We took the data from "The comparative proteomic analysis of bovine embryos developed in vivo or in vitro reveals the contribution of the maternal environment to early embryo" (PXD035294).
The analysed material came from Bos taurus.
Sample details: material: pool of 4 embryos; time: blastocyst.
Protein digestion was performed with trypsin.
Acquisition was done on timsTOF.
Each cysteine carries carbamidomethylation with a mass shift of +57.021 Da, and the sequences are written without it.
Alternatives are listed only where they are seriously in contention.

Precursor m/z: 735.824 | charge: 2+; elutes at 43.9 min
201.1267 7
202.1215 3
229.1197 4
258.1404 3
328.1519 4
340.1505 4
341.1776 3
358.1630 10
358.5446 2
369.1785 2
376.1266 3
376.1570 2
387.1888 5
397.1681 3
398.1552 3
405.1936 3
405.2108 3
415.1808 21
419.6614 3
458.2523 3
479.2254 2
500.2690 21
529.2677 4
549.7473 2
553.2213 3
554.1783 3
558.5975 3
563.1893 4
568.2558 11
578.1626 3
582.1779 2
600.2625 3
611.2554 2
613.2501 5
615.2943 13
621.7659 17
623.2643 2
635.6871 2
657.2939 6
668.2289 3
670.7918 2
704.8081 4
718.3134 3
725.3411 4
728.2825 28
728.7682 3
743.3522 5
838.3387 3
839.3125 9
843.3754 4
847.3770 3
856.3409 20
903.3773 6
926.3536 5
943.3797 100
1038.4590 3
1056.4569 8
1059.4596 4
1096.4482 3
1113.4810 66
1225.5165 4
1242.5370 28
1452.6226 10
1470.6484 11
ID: DLEGLSQCYEEK
Chance of being right: 0.99
Modifications: only the fixed ones | Chemical formula: C61H95N15O25S | Precursor neutral mass: 1469.633 Da
Fragment matches:
a2	201.1267
b2	229.1197
y2-H2O	258.1404
b3-H2O	340.1505
b3	358.1630
int(SQC)	376.1266
y3-H2O	387.1888
b4-H2O	397.1681
y3	405.1936
b4	415.1808
y4	568.2558
y10-NH3 2+	613.2501
b6	615.2943
y10 2+	621.7659
b7-H2O	725.3411
y5	728.2825
b7	743.3522
y6-H2O	838.3387
y6-NH3	839.3125
y6	856.3409
b8	903.3773
y7-NH3	926.3536
y7	943.3797
y8-H2O	1038.4590
y8	1056.4569
y9-NH3	1096.4482
y9	1113.4810
y10-NH3	1225.5165
y10	1242.5370